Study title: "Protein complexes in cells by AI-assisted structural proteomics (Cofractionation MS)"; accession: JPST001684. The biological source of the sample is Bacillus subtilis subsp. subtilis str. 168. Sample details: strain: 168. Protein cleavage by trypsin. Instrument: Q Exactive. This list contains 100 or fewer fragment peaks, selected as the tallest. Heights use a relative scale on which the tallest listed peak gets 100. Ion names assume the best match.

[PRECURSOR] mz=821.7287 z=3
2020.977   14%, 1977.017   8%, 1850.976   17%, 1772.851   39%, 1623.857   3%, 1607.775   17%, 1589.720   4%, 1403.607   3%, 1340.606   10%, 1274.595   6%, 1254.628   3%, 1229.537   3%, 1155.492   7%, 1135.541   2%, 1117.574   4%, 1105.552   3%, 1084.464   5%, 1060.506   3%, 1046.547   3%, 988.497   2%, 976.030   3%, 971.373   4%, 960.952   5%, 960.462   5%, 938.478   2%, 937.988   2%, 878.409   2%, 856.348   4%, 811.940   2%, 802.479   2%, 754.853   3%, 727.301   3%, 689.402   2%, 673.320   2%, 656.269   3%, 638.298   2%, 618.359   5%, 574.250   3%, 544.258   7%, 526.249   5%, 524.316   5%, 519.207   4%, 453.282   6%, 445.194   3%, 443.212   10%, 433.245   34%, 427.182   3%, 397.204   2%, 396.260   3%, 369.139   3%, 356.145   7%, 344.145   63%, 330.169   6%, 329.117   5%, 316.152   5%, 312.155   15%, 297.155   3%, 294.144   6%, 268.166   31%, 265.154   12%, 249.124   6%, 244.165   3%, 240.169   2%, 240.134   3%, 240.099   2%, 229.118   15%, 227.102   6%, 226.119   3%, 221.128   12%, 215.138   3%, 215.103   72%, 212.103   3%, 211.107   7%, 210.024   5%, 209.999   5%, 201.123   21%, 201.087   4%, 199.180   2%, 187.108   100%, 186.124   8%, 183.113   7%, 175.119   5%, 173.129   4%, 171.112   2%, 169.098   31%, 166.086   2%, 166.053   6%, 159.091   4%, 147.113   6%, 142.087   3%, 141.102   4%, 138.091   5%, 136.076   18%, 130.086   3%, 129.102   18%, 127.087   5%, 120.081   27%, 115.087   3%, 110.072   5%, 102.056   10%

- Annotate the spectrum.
  187.108 a2
215.103 b2
344.145 b3
1772.851 y16
433.245 y4
169.098 internal PA
268.166 internal PAV
120.081 F immonium
201.123 internal VT
136.076 Y immonium
229.118 internal VE
2020.977 y18
221.128 internal TF-CO
265.154 y2
443.212 b4
102.056 E immonium
186.124 internal GK
356.145 internal PEE
183.113 internal VT-H2O
544.258 b5
211.107 internal VE-H2O
227.102 internal PE
249.124 internal TF
526.249 b5-H2O
618.359 y6
960.462 y17^2+
110.072 H immonium
316.152 a3
173.129 internal VT-CO
141.102 internal PA-CO
201.087 internal AE
1117.574 y11
519.207 internal PEEY
396.260 internal KPAV
656.269 internal PEEYH
727.301 internal PEEYHA
1060.506 y19^2+
1254.628 y12
1046.547 y10
171.112 internal AV
878.409 y16-NH3^2+
689.402 y7
166.086 y1
673.320 b6-H2O
802.479 y8

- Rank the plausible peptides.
  #1 DVEVTFPEEYHAEDLAGKPAVF (very high, 99%)

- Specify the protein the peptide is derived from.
  Trigger factor (tig, P80698), residues 214 to 235.

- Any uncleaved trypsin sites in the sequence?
  None.

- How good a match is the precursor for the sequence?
  Theoretical m/z 821.7287; mass error 0.0 ppm.